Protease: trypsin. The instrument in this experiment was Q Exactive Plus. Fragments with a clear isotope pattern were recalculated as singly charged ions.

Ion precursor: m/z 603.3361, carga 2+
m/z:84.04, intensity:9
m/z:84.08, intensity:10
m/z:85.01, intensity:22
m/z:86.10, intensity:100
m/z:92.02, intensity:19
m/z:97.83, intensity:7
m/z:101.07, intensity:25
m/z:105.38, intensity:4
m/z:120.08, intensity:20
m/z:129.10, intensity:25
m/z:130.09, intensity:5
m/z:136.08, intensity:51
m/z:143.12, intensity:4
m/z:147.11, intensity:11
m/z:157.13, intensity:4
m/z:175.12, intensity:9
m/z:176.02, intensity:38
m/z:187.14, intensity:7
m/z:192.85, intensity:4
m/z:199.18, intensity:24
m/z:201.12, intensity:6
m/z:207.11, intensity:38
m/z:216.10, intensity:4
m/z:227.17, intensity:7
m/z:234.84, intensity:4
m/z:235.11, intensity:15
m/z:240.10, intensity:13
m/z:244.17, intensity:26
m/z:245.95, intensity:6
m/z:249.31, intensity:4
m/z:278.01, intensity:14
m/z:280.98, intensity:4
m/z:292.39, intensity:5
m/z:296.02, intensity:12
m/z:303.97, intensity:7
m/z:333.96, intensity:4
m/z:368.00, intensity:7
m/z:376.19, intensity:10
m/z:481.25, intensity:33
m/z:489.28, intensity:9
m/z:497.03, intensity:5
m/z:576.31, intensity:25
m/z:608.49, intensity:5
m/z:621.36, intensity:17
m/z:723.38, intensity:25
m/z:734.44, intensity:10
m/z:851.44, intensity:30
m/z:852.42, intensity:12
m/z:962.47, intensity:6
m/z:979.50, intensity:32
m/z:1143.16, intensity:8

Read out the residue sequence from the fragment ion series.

Precursor neutral mass is 1204.658 Da (m/z 603.3361, charge state 2+).

y ions: C-terminus first, starting mass water plus a proton (19.018):
y1 175.12: +156.10 = R
y3 376.19: +201.07 = a gap consistent with N + S
y4 489.28: +113.09 = L/I
y5 576.31: +87.03 = S
y6 723.38: +147.07 = F
y7 851.44: +128.06 = Q
y8 979.50: +128.06 = Q
Delta mass, final y ion to intact peptide (MH+): 226.16 = tentatively L/I + L/I

Reading, N- to C-terminus: [226.16 Da]QQFSL[201.07 Da]R (unresolved stretches are given as masses). Any L could be I.

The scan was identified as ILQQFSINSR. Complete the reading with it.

226.16 Da is IL, whose residues add up to 226.168.
201.07 Da is NS, whose residues add up to 201.075.
Total: 1204.656 Da calculated, 1204.658 Da from the precursor.

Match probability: 99%
Labelled peaks: 86.10 -> immonium L/I, 207.11 -> internal FS-CO, 481.25 -> y8-H2O^2+, 979.50 -> y8, 851.44 -> y7, 101.07 -> immonium Q, 576.31 -> y5, 723.38 -> y6, 199.18 -> a2, 120.08 -> immonium F, 235.11 -> internal FS, 376.19 -> y3, 84.04 -> immonium Q-NH3, 175.12 -> y1, 489.28 -> y4, 227.17 -> b2, 962.47 -> y8-NH3, 201.12 -> internal SI